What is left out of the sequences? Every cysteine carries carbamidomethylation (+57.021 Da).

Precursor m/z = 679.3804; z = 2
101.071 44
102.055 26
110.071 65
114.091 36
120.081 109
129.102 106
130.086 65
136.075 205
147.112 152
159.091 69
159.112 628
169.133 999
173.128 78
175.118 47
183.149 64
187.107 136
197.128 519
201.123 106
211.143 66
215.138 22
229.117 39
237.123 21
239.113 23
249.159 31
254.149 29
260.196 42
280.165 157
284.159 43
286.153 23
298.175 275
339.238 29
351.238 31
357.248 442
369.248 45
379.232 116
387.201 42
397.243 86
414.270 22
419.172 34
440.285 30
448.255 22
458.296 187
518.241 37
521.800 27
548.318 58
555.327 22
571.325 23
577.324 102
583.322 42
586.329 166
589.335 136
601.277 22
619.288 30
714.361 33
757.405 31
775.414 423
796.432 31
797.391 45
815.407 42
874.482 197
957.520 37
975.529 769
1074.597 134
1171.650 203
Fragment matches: y1 +K 147.112, y2 +L 260.196, y3 +P 357.248, y4 +T 458.296, y5 +M 589.335, y6 +W 775.414, y7 +V 874.482, y8 +T 975.529, y9 +V 1074.597, y10 +P 1171.650, y10^2 586.329, b2 +SV 187.107, b3 +P 284.159, y1-18 129.102, y1-17 130.086, y3-18 339.238, y4-18 440.285, y5-18 571.325, y6-18 757.405, y8-18 957.520, y10-18^2 577.324, a2 159.112, internal VP-28 169.133, internal VT-28 173.128, internal PL-28 183.149, internal VP 197.128, internal VT 201.123, internal PL 211.143, internal PVT-18 280.165, internal VW 286.153, internal PVT 298.175, internal TVW 387.201, internal VPVT 397.243, internal WMT 419.172, internal TVWM 518.241, internal PVTVW 583.322, internal PVTVWM 714.361, imm W 159.091
Candidates, best first:
- SVPVTVWMTPLK: 0.99
Modified residues: none
Formula: C64H104N14O16S
Precursor mass error: -1.0 ppm
Explained intensity: 85%
Cleavages seen: 10 of 11
Precursor neutral mass: 1356.746 Da
Order not shown by the fragments: S1-V2

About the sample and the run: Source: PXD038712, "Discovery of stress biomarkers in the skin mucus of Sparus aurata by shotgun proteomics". The sample originates from Sparus aurata. Sample details: material: skin mucus; treatment: hypoxia. The enzyme used for digestion was trypsin. Instrument for these spectra: Q Exactive.